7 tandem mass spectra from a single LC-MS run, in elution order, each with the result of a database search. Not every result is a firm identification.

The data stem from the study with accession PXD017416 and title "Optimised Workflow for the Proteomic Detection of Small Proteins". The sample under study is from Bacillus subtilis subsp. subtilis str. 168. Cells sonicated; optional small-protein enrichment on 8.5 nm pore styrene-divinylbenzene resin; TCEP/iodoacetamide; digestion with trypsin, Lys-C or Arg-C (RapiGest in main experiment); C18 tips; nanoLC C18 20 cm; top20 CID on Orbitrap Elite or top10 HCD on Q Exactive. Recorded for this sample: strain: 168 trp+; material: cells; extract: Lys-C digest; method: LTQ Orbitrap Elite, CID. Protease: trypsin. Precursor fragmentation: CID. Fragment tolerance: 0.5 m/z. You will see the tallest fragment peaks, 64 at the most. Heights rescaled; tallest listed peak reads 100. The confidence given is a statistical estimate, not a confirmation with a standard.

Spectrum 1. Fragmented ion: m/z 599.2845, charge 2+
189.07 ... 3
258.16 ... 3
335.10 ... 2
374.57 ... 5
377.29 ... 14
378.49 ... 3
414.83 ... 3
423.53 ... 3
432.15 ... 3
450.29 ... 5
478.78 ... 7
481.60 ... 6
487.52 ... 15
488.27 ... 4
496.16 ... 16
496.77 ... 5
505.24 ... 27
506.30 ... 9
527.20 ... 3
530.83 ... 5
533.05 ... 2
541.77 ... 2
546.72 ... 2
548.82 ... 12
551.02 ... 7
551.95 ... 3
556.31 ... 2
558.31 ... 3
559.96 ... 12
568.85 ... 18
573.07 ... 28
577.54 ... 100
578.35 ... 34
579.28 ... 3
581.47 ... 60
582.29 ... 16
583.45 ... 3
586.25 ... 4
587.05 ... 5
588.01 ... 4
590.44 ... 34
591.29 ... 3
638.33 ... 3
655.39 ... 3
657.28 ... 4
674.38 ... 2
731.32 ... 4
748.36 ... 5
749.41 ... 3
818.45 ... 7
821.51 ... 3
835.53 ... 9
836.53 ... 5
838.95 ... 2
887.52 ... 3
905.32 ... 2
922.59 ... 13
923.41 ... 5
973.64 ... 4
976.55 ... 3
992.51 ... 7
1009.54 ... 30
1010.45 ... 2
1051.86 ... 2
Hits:
  TSSSSK(carb)AETEK (highly likely, 85%)
Modifications: carbamylation on K6
Precursor mass error: +2.0 ppm
Backbone bonds with an ion: 7 of 10
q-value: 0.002
Species: Bacillus subtilis
Assignments:
| m/z | ion |
|---|---|
| 377.29 | y3 |
| 577.54 | y5 |
| 835.53 | y7 |
| 922.59 | y8 |
| 1009.54 | y9 |
| 505.24 | y9++ |
| 548.82 | y10++ |
| 450.29 | b5 |
| 821.51 | b8 |
| 818.45 | y7-NH3 |
| 992.51 | y9-NH3 |
| 674.38 | b7-H2O |
| 590.44 | parent-H2O++ |
| 578.35 | y5 M+1 |
| 836.53 | y7 M+1 |
| 923.41 | y8 M+1 |
| 1010.45 | y9 M+1 |

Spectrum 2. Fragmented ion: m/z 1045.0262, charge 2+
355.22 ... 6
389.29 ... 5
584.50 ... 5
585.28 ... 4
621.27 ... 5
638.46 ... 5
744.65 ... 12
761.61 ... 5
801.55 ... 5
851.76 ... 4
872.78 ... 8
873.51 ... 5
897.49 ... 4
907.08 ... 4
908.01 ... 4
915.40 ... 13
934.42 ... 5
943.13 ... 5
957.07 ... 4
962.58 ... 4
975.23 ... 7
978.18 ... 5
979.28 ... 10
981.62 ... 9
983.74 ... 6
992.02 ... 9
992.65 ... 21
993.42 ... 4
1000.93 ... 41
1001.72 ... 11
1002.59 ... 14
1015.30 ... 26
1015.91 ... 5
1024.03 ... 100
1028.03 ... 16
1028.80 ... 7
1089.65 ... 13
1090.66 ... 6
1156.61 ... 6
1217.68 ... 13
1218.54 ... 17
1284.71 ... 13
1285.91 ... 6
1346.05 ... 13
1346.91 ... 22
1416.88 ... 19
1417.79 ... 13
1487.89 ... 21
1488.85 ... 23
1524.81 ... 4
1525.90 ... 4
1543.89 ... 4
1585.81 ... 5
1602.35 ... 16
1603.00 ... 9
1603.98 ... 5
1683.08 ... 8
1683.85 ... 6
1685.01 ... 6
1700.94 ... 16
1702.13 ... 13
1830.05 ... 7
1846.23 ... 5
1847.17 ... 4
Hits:
  VSFDVEQGARGAQAANVQK(carb)A (highly likely, 90%)
Modifications: carbamylation on K19
Precursor mass error: +1.4 ppm
Backbone bonds with an ion: 8 of 19
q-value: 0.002
Species: Bacillus subtilis
Assignments:
| m/z | ion |
|---|---|
| 389.29 | y3 |
| 744.65 | y7 |
| 872.78 | y8 |
| 1156.61 | y11 |
| 1284.71 | y13 |
| 1089.65 | b10 |
| 1217.68 | b12 |
| 1346.05 | b13 |
| 1416.88 | b14 |
| 1487.89 | b15 |
| 1700.94 | b17 |
| 584.50 | y5-H2O |
| 983.74 | y10-NH3 |
| 1524.81 | y15-NH3 |
| 943.13 | y18-H2O++ |
| 1683.08 | b17-H2O |
| 915.40 | b9-H2O or b18++ |
| 1000.93 | y10 or b19++ |
| 1090.66 | b10 M+1 |
| 1285.91 | y13 M+1 |
| 1417.79 | b14 M+1 |
| 1488.85 | b15 M+1 |
| 1525.90 | y15-NH3 M+1 |
| 1702.13 | b17 M+1 |

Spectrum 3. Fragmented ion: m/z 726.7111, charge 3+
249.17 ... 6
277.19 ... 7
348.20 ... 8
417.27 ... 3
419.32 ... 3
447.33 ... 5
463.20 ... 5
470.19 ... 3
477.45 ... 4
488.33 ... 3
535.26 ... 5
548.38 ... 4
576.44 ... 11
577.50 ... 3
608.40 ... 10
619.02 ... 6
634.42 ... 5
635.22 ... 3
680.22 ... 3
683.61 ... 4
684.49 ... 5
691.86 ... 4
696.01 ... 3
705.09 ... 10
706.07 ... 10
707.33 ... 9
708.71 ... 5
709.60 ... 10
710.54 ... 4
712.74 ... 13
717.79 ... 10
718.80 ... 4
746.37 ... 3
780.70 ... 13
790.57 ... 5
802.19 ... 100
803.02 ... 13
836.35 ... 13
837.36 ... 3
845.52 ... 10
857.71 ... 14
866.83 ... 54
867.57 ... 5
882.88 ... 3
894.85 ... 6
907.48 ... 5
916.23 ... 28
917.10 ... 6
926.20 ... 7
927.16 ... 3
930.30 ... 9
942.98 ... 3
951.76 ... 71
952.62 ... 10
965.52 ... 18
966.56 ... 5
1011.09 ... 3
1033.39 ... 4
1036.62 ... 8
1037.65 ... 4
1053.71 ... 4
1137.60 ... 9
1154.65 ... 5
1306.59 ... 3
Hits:
  IYAVEPSDSPVLSGGK(carb)PGPHK (highly likely, 85%)
Modifications: carbamylation on K16
Precursor mass error: -0.1 ppm
Backbone bonds with an ion: 5 of 20
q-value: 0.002
Species: Bacillus subtilis
Assignments:
| m/z | ion |
|---|---|
| 907.48 | y9 |
| 802.19 | y16++ |
| 866.83 | y17++ |
| 916.23 | y18++ |
| 951.76 | y19++ |
| 277.19 | b2 |
| 348.20 | b3 |
| 447.33 | b4 |
| 576.44 | b5 |
| 746.37 | y7-NH3 |
| 249.17 | a2 |
| 577.50 | b5 M+1 |

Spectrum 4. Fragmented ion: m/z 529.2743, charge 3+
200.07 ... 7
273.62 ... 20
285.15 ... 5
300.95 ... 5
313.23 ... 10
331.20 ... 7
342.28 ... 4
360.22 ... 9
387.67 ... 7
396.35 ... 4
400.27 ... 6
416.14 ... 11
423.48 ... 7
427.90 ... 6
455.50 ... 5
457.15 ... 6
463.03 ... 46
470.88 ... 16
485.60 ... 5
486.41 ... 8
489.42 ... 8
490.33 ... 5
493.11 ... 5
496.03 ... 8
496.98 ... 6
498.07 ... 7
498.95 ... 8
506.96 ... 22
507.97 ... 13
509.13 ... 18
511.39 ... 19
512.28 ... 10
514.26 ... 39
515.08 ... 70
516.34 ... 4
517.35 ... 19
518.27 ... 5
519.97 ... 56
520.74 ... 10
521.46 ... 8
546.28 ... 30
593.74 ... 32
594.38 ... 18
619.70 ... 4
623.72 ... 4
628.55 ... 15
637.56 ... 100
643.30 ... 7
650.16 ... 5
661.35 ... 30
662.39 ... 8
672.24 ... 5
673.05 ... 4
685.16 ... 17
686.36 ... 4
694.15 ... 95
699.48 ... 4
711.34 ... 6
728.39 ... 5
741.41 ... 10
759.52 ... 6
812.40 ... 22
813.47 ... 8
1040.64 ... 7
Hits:
  (carb)-GVLSHGFALDGEGRK (highly likely, 85%)
Modifications: carbamylation on the N-terminus
Precursor mass error: +0.1 ppm
Backbone bonds with an ion: 9 of 14
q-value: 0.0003
Species: Bacillus subtilis
Assignments:
| m/z | ion |
|---|---|
| 360.22 | y3 |
| 489.42 | y4 |
| 546.28 | y5 |
| 273.62 | y5++ |
| 661.35 | y6 |
| 387.67 | y7++ |
| 423.48 | y8++ |
| 593.74 | y11++ |
| 637.56 | y12++ |
| 694.15 | y13++ |
| 200.07 | b2 |
| 313.23 | b3 |
| 400.27 | b4 |
| 741.41 | b7 |
| 812.40 | b8 |
| 1040.64 | b10 |
| 342.28 | y3-H2O |
| 643.30 | y6-H2O |
| 516.34 | y10-H2O++ |
| 628.55 | y12-H2O++ |
| 463.03 | y13+++ or b9++ |
| 662.39 | y6 M+1 |
| 813.47 | b8 M+1 |

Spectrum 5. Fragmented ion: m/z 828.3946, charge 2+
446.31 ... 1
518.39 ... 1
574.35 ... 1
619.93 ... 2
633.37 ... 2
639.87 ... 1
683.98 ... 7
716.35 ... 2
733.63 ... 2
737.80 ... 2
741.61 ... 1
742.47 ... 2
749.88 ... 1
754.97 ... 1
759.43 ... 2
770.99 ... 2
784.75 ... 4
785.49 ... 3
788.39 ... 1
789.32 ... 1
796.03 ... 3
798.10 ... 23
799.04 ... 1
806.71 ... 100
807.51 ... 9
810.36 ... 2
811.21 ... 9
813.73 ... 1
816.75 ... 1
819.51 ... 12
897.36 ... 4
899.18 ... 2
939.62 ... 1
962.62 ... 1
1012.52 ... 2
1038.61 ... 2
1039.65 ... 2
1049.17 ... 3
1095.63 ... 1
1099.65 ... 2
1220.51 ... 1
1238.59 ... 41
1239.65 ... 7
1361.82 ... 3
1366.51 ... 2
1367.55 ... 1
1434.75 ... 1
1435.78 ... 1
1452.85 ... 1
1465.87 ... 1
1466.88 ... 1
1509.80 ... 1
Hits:
  (carb)-FVKPEDSYEELEK (highly likely, 85%)
Modifications: carbamylation on the N-terminus
Precursor mass error: +1.2 ppm
Backbone bonds with an ion: 6 of 12
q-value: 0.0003
Species: Bacillus subtilis
Assignments:
| m/z | ion |
|---|---|
| 810.36 | y6 |
| 897.36 | y7 |
| 1012.52 | y8 |
| 1238.59 | y10 |
| 619.93 | y10++ |
| 683.98 | y11++ |
| 733.63 | y12++ |
| 759.43 | b6 |
| 742.47 | b6-NH3 |
| 819.51 | parent-H2O++ |

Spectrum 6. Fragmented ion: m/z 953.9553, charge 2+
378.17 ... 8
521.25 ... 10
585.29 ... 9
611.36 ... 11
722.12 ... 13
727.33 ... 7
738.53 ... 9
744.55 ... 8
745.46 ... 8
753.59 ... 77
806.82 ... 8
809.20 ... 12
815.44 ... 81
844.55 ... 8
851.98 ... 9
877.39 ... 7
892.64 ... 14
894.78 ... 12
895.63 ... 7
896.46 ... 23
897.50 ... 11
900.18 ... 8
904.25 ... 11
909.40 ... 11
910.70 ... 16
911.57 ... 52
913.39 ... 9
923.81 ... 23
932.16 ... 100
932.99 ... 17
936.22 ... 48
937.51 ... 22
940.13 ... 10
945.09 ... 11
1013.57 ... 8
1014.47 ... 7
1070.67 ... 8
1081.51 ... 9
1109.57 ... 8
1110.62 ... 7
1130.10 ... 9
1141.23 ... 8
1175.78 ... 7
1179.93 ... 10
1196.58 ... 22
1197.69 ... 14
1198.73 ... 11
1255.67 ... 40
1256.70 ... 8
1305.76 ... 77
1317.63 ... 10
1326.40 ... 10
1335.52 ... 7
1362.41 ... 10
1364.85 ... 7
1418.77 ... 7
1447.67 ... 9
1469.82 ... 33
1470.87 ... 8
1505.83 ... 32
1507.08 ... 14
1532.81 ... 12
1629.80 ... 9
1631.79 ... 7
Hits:
  (carb)-GHTVTIGGQLYSDAMGEK (less likely, 25%)
  YNPNLPLSVC(cam)MENVEK (less likely, 10%)
The evidence is split between these peptides.
Assignments, assuming the first:
| m/z | ion |
|---|---|
| 1013.57 | y9 |
| 1255.67 | y12 |
| 1469.82 | y14 |
| 904.25 | y17++ |
| 1631.79 | b16 |
| 521.25 | b5-H2O |
| 877.39 | b9-NH3 |
| 738.53 | a8 |
| 945.09 | parent-H2O++ |
| 1256.70 | y12 M+1 |
| 1470.87 | y14 M+1 |

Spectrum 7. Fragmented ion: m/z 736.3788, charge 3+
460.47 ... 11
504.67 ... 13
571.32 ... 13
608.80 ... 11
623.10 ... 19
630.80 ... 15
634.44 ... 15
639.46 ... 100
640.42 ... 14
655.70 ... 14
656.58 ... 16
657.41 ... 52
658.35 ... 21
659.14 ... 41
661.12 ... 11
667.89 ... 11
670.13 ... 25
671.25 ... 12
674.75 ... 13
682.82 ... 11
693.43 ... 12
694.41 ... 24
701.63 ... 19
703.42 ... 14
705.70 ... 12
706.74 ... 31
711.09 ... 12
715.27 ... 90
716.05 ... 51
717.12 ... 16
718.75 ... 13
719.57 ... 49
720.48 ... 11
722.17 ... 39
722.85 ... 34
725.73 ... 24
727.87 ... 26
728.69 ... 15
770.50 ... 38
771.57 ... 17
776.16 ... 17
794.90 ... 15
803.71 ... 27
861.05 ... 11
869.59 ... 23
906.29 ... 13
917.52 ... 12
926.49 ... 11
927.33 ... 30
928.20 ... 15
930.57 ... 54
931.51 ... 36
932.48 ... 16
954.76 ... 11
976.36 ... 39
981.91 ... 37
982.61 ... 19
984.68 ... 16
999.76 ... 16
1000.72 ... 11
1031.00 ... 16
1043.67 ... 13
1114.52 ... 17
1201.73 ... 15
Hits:
  (carb)-GGVVMDGRDIGTHVLPNAEVK (more likely than not, 65%)
Assignments:
| m/z | ion |
|---|---|
| 657.41 | y6 |
| 770.50 | y7 |
| 869.59 | y8 |
| 639.46 | y12++ |
| 803.71 | y15++ |
| 861.05 | y16++ |
| 926.49 | y17++ |
| 976.36 | y18++ |
| 930.57 | b9 |
| 670.13 | b13++ |
| 719.57 | b14++ |
| 776.16 | b15++ |
| 981.91 | b19++ |
| 1031.00 | b20++ |
| 658.35 | y6 M+1 |
| 771.57 | y7 M+1 |
| 931.51 | b9 M+1 |